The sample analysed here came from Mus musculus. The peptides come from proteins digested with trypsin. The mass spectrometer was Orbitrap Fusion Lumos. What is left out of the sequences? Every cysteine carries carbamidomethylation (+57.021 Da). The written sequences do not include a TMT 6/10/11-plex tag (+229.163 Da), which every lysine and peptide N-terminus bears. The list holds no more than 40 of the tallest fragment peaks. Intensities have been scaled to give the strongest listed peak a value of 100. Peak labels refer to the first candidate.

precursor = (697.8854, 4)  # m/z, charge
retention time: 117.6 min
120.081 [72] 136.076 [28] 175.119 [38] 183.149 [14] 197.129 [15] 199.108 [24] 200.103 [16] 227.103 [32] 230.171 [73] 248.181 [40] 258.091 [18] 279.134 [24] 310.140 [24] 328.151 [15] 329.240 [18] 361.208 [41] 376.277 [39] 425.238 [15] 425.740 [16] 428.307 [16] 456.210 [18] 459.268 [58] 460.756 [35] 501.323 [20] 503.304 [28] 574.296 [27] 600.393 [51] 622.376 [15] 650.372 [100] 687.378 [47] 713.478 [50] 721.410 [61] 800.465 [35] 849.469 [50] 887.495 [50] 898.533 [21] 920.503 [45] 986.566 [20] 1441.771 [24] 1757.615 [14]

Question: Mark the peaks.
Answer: y1 +R at 175.119 | y4 +NGL at 459.268 | y5 +D at 574.296 | y6 +L at 687.378 | y7 +I at 800.465 | y8 +S at 887.495 | y9 +V at 986.566 | y13 at 1441.771 | b3 +TAT at 503.304 | b4 +F at 650.372 | b5 +A at 721.410 | b6 +Q at 849.469 | b7 +A at 920.503 | y5-NH3++ at 279.134 | a4 at 622.376 | int(VP) at 197.129 | int(PE-CO) at 199.108 | int(AQ) at 200.103 | int(PE) at 227.103 | int(PET-H2O) at 310.140 | int(PET) at 328.151 | int(PETQ) at 456.210 | imm. F at 120.081 | whole tag at 230.171

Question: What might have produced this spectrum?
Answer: TATFAQALQSVPETQVSILDNGLR
Estimated confidence: 0.99